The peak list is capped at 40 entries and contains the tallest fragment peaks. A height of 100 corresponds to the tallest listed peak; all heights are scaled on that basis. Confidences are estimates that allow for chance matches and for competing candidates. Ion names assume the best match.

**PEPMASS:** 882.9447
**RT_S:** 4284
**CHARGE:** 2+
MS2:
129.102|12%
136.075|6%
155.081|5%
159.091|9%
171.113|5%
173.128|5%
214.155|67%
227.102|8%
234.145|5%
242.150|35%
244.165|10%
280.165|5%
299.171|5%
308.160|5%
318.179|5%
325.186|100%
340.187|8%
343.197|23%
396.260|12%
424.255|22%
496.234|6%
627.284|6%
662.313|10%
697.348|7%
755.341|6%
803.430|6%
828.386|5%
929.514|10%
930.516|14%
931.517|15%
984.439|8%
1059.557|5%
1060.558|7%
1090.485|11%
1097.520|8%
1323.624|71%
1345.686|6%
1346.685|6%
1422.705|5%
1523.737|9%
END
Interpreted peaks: 234.145 [y2]; 496.234 [y4]; 627.284 [y5]; 755.341 [y6]; 984.439 [y8]; 1097.520 [y9]; 1323.624 [y11]; 662.313 [y11++]; 1422.705 [y12]; 1523.737 [y13]; 242.150 [b2]; 343.197 [b3]; 129.102 [y1-H2O]; 325.186 [b3-H2O]; 424.255 [b4-H2O]; 214.155 [a2]; 227.102 [PE internal]; 340.187 [PEL internal]; 697.348 [PELTQQ internal]
Best hit: (cam)-ALTVPELTQQMFDSK (prob. 65%)
Measured neutral mass: 1763.875 Da

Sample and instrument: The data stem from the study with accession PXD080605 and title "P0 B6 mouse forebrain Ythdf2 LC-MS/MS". The sample material stems from Mus musculus. The study identifies proteins that interact with the m6A reader Ythdf2 in newborn (P0) mouse forebrain, and asks how m6A loss changes these interactions. Forebrain lysates from Mettl14 Nestin-Cre conditional knockout and wild-type mice were immunoprecipitated with an anti-Ythdf2 antibody or with control IgG, and the bound proteins were analysed by LC-MS/MS. Proteolysis: trypsin. Instrument: Q Exactive Plus; fragmentation: HCD.